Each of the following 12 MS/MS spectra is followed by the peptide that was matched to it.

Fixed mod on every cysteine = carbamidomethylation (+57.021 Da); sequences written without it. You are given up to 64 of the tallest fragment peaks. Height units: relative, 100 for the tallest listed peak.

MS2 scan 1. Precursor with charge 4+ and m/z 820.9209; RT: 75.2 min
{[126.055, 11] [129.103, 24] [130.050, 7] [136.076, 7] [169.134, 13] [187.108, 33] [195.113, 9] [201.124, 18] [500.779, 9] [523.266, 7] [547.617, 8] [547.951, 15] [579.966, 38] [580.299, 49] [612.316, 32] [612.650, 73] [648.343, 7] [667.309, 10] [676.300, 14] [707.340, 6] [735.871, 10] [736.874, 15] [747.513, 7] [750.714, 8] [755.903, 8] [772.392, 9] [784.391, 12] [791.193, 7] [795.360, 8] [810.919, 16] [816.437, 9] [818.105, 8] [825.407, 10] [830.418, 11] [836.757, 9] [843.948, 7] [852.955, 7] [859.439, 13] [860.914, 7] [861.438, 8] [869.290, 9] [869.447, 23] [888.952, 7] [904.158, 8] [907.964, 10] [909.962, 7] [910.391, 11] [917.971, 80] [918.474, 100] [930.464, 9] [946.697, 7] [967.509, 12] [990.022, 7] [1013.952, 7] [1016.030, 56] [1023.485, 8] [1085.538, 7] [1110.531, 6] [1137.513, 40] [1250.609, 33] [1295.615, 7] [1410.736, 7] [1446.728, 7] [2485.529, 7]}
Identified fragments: 500.78 y8^2 | 736.87 y13^2 | 547.62 y15^3 | 579.97 y16^3 | 917.97 y17^2 | 612.32 y17^3 | 967.51 y18^2 | 1016.03 y19^2 | 667.31 b6 | 795.36 b7 | 910.39 b8 | 1023.49 b9 | 1137.51 b10 | 1250.61 b11 | 1446.73 b13 | 772.39 b14^2 | 869.45 b16^2 | 201.12 a2 | 195.11 internal PP | 580.30 y16^3 M+1 | 918.47 y17^2 M+1
Possible sequences:
#1 DLSDVHQDLNIPVPPPASAANEPNAKRQRM (90%)
Theoretical neutral mass: 3279.6419 Da
Matched intensity: 55%
Bond coverage: 13 of 29
Order taken from the database: D1-H6, S18-E22, P23-M30

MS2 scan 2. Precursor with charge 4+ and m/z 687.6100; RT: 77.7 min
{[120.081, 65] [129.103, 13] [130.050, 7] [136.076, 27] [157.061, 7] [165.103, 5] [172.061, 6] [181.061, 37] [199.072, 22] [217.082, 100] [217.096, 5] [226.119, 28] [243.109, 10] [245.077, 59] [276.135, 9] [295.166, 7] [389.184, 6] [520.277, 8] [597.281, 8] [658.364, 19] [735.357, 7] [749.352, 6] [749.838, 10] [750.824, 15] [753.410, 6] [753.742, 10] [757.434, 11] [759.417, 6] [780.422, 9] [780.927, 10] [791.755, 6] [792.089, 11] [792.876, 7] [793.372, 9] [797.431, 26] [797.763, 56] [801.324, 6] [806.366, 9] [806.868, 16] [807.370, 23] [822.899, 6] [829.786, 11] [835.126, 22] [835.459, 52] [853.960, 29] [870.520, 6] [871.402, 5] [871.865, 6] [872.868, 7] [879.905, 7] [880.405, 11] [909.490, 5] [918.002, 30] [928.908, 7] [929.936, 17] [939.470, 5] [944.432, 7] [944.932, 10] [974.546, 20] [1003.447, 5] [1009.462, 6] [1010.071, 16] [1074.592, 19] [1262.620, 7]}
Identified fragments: 658.36 y5 | 757.43 y6 | 870.52 y7 | 780.42 y12^2 | 853.96 y13^2 | 918.00 y14^2 | 974.55 y15^2 | 1010.07 y16^2 | 1074.59 y17^2 | 759.42 y18^3 | 797.43 y19^3 | 835.13 y20^3 | 245.08 b2 | 939.47 b15^2 | 130.05 y1-NH3 | 909.49 y14-NH3^2 | 217.08 a2 | 243.11 internal NQ | 120.08 immonium F | 136.08 immonium Y | 780.93 y12^2 M+1 | 797.76 y19^3 M+1 | 835.46 y20^3 M+1
Possible sequences:
#1 DELNQEAIKFNRYQQLVVRQQQ (99%)
Theoretical neutral mass: 2746.4151 Da
Matched intensity: 59%
Bond coverage: 12 of 21
Order taken from the database: D1-E2, N11-Q15, V18-Q22

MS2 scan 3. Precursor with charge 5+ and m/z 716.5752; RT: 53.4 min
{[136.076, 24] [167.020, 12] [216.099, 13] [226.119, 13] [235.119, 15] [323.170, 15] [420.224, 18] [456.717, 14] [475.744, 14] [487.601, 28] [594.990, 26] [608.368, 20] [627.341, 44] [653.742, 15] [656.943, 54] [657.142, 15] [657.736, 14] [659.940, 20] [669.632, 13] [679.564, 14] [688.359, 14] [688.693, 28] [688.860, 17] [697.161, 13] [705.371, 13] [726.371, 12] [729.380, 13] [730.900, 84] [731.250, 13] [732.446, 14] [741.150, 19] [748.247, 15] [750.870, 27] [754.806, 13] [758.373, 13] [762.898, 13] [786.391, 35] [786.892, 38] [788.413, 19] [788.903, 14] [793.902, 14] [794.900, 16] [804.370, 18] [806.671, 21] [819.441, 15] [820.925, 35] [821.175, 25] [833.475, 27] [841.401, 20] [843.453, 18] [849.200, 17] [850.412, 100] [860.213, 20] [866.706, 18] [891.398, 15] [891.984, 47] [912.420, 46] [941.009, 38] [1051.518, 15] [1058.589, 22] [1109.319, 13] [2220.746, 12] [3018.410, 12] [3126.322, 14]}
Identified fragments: 608.37 y5 | 833.48 y7 | 1058.59 y9 | 730.90 y13^2 | 487.60 y13^3 | 843.45 y15^2 | 891.98 y16^2 | 594.99 y16^3 | 627.34 y17^3 | 912.42 b8 | 456.72 b8^2 | 750.87 b14^2 | 786.39 b15^2 | 850.41 b16^2 | 841.40 b16-H2O^2 | 1051.52 b20-NH3^2 | 226.12 internal QP | 235.12 internal PH | 323.17 internal QPP | 420.22 internal QPPP | 136.08 immonium Y | 786.89 b15^2 M+1
Possible sequences:
#1 DYRSATFAPPHTGVAQPPPQPPHAPQPQPHAKR (90%)
Theoretical neutral mass: 3577.8080 Da
Matched intensity: 49%
Bond coverage: 10 of 32
Order taken from the database: D1-A8, P9-V14, P19-Q20, P21-A24, P25-Q26, P27-Q28, P29-R33

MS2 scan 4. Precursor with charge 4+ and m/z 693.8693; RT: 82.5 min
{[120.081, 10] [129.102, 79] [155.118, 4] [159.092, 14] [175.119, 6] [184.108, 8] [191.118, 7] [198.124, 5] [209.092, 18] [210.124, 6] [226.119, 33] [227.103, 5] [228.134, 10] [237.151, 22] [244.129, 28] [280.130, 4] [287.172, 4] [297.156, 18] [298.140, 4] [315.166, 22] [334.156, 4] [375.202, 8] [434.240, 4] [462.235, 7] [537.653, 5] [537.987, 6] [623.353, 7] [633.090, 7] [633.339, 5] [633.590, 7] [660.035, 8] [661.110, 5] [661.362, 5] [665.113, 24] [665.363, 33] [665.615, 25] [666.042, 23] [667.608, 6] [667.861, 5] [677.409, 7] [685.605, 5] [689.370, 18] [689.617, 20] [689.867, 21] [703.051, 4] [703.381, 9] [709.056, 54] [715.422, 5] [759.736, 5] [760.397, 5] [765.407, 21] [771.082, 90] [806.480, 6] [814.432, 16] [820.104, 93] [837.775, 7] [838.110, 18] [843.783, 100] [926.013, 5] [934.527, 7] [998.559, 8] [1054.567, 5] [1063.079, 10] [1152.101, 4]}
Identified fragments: 175.12 y1 | 237.15 y4^2 | 715.42 y6 | 677.41 y11^2 | 537.65 y13^3 | 934.53 y15^2 | 623.35 y15^3 | 998.56 y16^2 | 666.04 y16^3 | 1063.08 y17^2 | 709.06 y17^3 | 771.08 y18^3 | 820.10 y19^3 | 843.78 y20^3 | 633.09 y20^4 | 665.11 y21^4 | 244.13 b2 | 315.17 b3 | 462.24 b4 | 926.01 y15-NH3^2 | 1054.57 y17-NH3^2 | 226.12 b2-H2O | 227.10 b2-NH3 | 297.16 b3-H2O | 298.14 b3-NH3 | 287.17 a3 | 434.24 a4 | 689.37 precursor-H2O^4 | 689.62 precursor-NH3^4 | 334.16 internal FW | 120.08 immonium F | 159.09 immonium W | 537.99 y13^3 M+1 | 633.34 y20^4 M+1 | 633.59 y20^4 M+2 | 665.36 y21^4 M+1 | 665.62 y21^4 M+2 | 689.87 precursor-NH3^4 M+1
Possible sequences:
#1 DKAFWEQQEKERIQQLIEARAR (99%)
Theoretical neutral mass: 2771.4467 Da
Matched intensity: 73%
Bond coverage: 12 of 21
Order taken from the database: Q8-E9, K10-E11, R12-L16, I17-E18, A19-A21

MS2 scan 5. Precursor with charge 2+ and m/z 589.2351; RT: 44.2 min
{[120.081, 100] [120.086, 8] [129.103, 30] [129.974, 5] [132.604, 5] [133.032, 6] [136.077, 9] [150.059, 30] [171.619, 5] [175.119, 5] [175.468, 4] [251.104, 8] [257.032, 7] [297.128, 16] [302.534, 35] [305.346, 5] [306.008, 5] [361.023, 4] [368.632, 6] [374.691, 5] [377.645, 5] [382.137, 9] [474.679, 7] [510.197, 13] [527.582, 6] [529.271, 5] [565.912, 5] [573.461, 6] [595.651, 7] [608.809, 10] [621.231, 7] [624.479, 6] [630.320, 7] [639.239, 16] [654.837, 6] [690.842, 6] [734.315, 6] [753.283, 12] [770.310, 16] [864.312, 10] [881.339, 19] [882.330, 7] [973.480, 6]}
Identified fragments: 150.06 y1 | 297.13 y2 | 382.14 b3 | 510.20 b4 | 639.24 b5 | 753.28 b6 | 881.34 b7 | 621.23 b5-H2O | 368.63 b6-NH3^2 | 864.31 b7-NH3 | 120.08 immonium F
Possible sequences:
#1 DEHQENQFM (99%)
Theoretical neutral mass: 1176.4506 Da
Matched intensity: 48%
Bond coverage: 6 of 8
Order taken from the database: D1-H3

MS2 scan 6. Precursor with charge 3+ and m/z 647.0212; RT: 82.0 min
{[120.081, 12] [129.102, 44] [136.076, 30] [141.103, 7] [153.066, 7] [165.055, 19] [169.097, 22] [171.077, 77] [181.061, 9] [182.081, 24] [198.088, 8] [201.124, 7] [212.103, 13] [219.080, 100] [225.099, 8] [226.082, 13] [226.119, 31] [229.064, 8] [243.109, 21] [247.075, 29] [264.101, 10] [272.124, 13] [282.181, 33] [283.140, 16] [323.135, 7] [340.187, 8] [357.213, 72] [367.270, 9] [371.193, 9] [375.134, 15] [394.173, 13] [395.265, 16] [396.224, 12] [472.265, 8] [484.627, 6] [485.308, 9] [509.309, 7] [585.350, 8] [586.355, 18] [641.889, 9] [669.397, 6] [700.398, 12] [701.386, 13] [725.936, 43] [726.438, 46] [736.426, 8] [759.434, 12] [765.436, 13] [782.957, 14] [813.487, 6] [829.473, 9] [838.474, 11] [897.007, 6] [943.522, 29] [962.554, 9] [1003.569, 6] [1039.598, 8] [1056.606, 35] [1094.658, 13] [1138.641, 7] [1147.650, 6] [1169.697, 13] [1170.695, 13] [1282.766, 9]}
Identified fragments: 357.21 y3 | 485.31 y4 | 586.36 y5 | 701.39 y6 | 829.47 y7 | 943.52 y8 | 472.27 y8^2 | 1056.61 y9 | 1169.70 y10 | 585.35 y10^2 | 1282.77 y11 | 641.89 y11^2 | 725.94 y13^2 | 782.96 y14^2 | 247.08 b2 | 375.13 b3 | 340.19 y3-NH3 | 838.47 y15-NH3^2 | 229.06 b2-H2O | 219.08 a2 | 141.10 internal PA-CO | 169.10 internal PA | 212.10 internal NP | 226.12 internal PQ | 243.11 internal QN | 282.18 internal PAL | 283.14 internal NPA | 395.27 internal PALI | 396.22 internal NPAL | 726.44 y13^2 M+1 | 1170.70 y10 M+1
Possible sequences:
#1 DMQNPALILNKDTKPQL (90%)
Theoretical neutral mass: 1938.0244 Da
Matched intensity: 61%
Bond coverage: 12 of 16
Order taken from the database: D1-M2, P5-A6, P15-L17

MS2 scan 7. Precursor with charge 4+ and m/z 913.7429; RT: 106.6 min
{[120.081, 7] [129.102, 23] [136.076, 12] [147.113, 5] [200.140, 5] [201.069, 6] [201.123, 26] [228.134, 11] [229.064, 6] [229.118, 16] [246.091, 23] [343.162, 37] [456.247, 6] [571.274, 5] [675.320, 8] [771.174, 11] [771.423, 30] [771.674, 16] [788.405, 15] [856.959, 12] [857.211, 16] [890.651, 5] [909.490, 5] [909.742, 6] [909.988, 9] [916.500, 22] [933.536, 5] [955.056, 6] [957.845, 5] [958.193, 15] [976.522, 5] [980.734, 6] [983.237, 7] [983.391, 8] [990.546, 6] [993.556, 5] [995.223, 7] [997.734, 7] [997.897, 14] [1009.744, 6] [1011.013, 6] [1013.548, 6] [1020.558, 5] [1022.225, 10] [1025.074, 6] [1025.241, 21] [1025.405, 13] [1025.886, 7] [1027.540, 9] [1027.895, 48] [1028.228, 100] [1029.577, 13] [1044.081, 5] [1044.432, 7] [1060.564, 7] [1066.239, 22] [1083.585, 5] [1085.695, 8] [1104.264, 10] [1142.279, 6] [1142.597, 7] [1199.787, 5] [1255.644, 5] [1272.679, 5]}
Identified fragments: 675.32 y5 | 788.41 y6 | 916.50 y7 | 1029.58 y8 | 957.85 y25^3 | 1027.90 y27^3 | 1066.24 y28^3 | 229.12 b2 | 343.16 b3 | 456.25 b4 | 571.27 b5 | 1255.64 b23^2 | 201.12 a2 | 909.49 precursor-NH3^4 | 909.74 precursor-NH3^4 M+1 | 909.99 precursor-NH3^4 M+2 | 1028.23 y27^3 M+1
Possible sequences:
#1 DLNLDPLSNKEAVKRIVTGGCDNLIKIWREQG (90%)
Theoretical neutral mass: 3650.9203 Da
Matched intensity: 44%
Bond coverage: 10 of 31
Order taken from the database: D1-L2, P6-L7, S8-N23, W28-G32

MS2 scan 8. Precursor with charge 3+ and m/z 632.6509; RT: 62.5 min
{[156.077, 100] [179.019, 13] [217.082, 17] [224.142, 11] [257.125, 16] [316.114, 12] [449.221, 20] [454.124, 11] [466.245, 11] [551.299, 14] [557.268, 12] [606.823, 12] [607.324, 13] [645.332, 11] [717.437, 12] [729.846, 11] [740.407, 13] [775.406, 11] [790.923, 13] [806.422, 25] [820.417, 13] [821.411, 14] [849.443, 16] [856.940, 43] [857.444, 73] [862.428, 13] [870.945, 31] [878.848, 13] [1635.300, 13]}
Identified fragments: 156.08 y1 | 257.13 y2 | 449.22 y8^2 | 790.92 y14^2 | 551.30 y15^3 | 316.11 b3 | 606.82 b11^2 | 740.41 b14^2 | 820.42 b15^2 | 870.95 b16^2 | 862.43 b16-NH3^2 | 217.08 a2 | 607.32 b11^2 M+1
Possible sequences:
#1 DEALARLTEGRVPACTH (90%)
Theoretical neutral mass: 1894.9319 Da
Matched intensity: 49%
Bond coverage: 7 of 16
Order taken from the database: D1-E2, L4-E9, G10-R11, V12-A14

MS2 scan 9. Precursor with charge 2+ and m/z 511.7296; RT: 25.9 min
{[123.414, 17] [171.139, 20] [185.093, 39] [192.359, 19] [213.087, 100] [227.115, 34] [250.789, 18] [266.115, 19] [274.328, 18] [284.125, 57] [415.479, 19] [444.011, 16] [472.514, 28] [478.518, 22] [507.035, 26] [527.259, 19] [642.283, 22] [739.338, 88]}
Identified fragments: 227.12 y2 | 527.26 y6 | 642.28 y7 | 739.34 y8 | 213.09 b2 | 284.13 b3 | 266.12 b3-H2O | 185.09 a2
Possible sequences:
#1 DPAPDAASAHA (99%)
Theoretical neutral mass: 1021.4465 Da
Matched intensity: 65%
Bond coverage: 5 of 10
Order taken from the database: D1-P2, A6-A9, H10-A11

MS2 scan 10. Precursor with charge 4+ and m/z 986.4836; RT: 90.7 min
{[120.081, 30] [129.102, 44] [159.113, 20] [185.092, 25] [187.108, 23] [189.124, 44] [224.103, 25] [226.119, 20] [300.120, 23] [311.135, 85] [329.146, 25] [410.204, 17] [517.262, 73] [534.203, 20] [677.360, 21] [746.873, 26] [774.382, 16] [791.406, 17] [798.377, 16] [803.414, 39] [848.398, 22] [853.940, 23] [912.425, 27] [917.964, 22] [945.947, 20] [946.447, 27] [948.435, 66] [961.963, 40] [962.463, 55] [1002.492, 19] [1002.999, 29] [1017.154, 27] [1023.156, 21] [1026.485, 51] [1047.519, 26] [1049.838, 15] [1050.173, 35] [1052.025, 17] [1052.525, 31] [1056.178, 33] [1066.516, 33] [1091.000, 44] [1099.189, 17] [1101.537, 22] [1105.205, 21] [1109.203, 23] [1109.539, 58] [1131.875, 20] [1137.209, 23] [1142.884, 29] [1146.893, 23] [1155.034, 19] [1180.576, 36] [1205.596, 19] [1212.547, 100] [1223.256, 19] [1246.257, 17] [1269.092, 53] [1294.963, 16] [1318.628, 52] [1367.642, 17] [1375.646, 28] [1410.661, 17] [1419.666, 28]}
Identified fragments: 189.12 y2 | 517.26 y6 | 534.20 b5 | 848.40 b15^2 | 912.43 b16^2 | 961.96 b17^2 | 1026.49 b18^2 | 1091.00 b19^2 | 1155.03 b20^2 | 1212.55 b21^2 | 1269.09 b22^2 | 1318.63 b23^2 | 1375.65 b24^2 | 946.45 b25^3 | 1142.88 b30^3 | 1223.26 b33^3 | 1002.49 y19-NH3^2 | 1052.03 y20-NH3^2 | 300.12 b3-H2O | 1410.66 b25-NH3^2 | 329.15 internal PSGS | 120.08 immonium F | 962.46 b17^2 M+1 | 1003.00 y19-NH3^2 M+1 | 1052.53 y20-NH3^2 M+1
Possible sequences:
#1 DTTTDPKYFTSTVHTQVEEQDLVNSKTVFNPSGSVA (90%)
Theoretical neutral mass: 3941.8807 Da
Matched intensity: 46%
Bond coverage: 15 of 35
Order taken from the database: D1-D5, P6-T15, K26-N30, P31-G33, V35-A36

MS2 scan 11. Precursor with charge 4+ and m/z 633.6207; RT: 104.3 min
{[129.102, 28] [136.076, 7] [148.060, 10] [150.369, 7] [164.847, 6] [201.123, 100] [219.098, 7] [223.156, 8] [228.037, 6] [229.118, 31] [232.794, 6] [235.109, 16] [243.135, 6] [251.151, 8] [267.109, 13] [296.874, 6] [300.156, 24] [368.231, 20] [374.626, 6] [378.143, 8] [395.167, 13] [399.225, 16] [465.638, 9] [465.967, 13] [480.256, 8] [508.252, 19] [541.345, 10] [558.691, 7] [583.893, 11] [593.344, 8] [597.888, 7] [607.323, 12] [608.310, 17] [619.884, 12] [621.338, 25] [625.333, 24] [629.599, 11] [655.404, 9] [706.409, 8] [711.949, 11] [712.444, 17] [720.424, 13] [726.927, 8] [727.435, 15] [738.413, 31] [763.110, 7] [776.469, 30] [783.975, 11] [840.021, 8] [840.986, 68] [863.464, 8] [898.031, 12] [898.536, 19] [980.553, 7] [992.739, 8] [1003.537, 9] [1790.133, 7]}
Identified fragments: 368.23 y3 | 625.33 y5 | 738.41 y6 | 980.55 y8 | 229.12 b2 | 300.16 b3 | 399.23 b4 | 619.88 b12^2 | 655.40 b13^2 | 711.95 b14^2 | 776.47 b15^2 | 840.99 b16^2 | 607.32 y5-H2O | 608.31 y5-NH3 | 201.12 a2 | 223.16 internal HI-CO | 243.14 internal LE | 251.15 internal HI | 267.11 internal EH | 395.17 internal QEH | 508.25 internal LQEH | 712.44 b14^2 M+1
Possible sequences:
#1 DIAVIKRSGKVAALEELLQEHIV (99%)
Theoretical neutral mass: 2530.4483 Da
Matched intensity: 58%
Bond coverage: 11 of 22
Order taken from the database: D1-I2, I5-A12, Q19-E20, H21-V23

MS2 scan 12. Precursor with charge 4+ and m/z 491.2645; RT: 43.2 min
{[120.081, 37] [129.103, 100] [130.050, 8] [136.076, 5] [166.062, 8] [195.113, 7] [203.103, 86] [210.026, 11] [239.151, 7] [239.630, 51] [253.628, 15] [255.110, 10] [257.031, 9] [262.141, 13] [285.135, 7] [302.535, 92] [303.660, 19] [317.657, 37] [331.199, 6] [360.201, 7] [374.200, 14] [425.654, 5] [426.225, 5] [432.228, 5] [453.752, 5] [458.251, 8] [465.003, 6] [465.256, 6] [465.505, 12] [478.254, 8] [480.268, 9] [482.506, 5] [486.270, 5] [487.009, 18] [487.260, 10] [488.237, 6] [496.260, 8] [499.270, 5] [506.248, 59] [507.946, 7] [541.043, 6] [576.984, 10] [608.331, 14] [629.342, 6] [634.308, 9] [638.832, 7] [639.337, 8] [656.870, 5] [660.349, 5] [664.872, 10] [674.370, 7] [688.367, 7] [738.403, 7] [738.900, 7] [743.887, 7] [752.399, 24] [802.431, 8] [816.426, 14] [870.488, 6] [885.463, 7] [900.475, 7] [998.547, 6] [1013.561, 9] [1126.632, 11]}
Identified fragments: 203.10 y2 | 331.20 y3 | 486.27 y8^2 | 608.33 y10^2 | 664.87 y11^2 | 506.25 b4 | 253.63 b4^2 | 634.31 b5 | 317.66 b5^2 | 374.20 b6^2 | 496.26 b8^2 | 638.83 b10^2 | 426.23 b10^3 | 688.37 b11^2 | 752.40 b12^2 | 816.43 b13^2 | 255.11 b2-NH3 | 488.24 b4-H2O | 487.26 b8-H2O^2 | 743.89 b12-NH3^2 | 478.25 a4 | 487.01 precursor-NH3^4 | 639.34 b10^2 M+1
Possible sequences:
#1 DRPHQLIMREVQQKPS (99%)
Theoretical neutral mass: 1961.0265 Da
Matched intensity: 41%
Bond coverage: 9 of 15
Order taken from the database: D1-H4, I7-M8, R9-E10, P15-S16

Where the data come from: The biological material was derived from Trichoplusia ni. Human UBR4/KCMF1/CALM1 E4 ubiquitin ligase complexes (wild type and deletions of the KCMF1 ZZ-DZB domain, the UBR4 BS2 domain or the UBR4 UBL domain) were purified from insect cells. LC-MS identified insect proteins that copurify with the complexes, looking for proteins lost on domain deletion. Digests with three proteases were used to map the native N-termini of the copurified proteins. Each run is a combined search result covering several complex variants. Recorded for this sample: strain: High Five cells; material: purified recombinant human UBR4/KCMF1/CALM1 complex with copurified insect proteins; extract: HisTrap affinity and size-exclusion purification. Digest: Asp-N. Fragmentation was carried out by HCD, with Orbitrap Exploris 480 as the instrument.